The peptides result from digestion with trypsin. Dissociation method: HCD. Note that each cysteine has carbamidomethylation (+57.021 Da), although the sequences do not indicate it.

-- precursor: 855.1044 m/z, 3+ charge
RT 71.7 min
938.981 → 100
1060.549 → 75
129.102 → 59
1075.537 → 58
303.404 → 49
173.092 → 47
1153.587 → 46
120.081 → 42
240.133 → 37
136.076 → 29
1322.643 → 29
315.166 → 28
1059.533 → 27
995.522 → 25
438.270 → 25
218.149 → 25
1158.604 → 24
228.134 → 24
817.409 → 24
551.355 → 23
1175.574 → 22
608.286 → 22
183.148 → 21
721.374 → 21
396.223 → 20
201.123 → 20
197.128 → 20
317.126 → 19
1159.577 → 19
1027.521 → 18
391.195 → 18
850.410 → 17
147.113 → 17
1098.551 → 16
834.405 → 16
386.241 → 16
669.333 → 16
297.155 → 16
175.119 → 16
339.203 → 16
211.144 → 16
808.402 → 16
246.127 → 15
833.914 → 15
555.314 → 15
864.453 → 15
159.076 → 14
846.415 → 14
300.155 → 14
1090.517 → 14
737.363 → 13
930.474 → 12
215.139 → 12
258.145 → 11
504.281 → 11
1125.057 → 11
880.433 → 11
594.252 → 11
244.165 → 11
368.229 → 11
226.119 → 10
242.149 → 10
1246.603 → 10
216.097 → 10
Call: GTVGVCLPLSEKFDPLELSSTDAK
Confidence: 99%
Competing matches: -
Molecular formula: C112H183N27O39S
Monoisotopic mass: 2562.2887 Da
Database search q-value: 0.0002
Measured neutral mass: 2562.291 Da
Residues the ladder does not order: G1-T2, P8-L9, S10-K12, P15-L16, S19-D22
Labelled peaks: 938.981 [y17 2+], 1060.549 [y10], 129.102 [y1-H2O], 1075.537 [y19 2+], 1153.587 [y21 2+], 120.081 [F immonium], 240.133 [b3-H2O], 1322.643 [y12], 315.166 [b4], 995.522 [y18 2+], 218.149 [y2], 1175.574 [y11], 608.286 [y6], 183.148 [internal LP-CO], 721.374 [y7], 396.223 [b5-H2O], 201.123 [y2-NH3], 317.126 [internal GVC], 391.195 [internal KFD], 850.410 [y8], 147.113 [y1], 669.333 [b7-H2O], 297.155 [b4-H2O], 211.144 [internal LP], 833.914 [y15 2+], 555.314 [internal PLSEK], 159.076 [b2], 930.474 [y17-NH3 2+], 258.145 [b3]